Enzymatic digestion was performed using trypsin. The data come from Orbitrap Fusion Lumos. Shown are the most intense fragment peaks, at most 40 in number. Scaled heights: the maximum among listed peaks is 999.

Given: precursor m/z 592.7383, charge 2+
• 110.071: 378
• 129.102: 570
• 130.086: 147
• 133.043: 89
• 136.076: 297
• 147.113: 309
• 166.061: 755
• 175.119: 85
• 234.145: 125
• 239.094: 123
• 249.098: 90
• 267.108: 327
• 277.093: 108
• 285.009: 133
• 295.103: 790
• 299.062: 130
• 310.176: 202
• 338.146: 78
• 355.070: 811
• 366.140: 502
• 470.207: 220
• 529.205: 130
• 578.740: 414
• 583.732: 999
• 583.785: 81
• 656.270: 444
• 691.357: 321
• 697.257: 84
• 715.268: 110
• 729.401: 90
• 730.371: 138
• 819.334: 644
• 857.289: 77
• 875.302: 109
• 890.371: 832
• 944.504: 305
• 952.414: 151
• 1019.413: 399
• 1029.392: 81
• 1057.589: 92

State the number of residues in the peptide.
The peptide is 9 residues long.

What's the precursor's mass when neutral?
1183.462 Da [(m/z − 1.00728) × 2].

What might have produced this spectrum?
[+27.9949]-HEAYGEC[+57.0215]YK - 0.90

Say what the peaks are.
583.732 [precursor-H2O^2] | 890.371 [y7] | 295.103 [b2] | 166.061 [b1] | 819.334 [y6] | 129.102 [y1-H2O] | 366.140 [b3] | 656.270 [y5] | 1019.413 [y8] | 110.071 [Imm-H] | 267.108 [a2] | 147.113 [y1] | 136.076 [Imm-Y] | 470.207 [y3] | 310.176 [y2] | 130.086 [y1-NH3] | 529.205 [b4] | 715.268 [b6] | 875.302 [b7] | 277.093 [b2-H2O] | 133.043 [Imm-C(cam)] | 697.257 [b6-H2O] | 338.146 [a3] | 857.289 [b7-H2O]

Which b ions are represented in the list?
b1, b2, b3, b4, b6 and b7.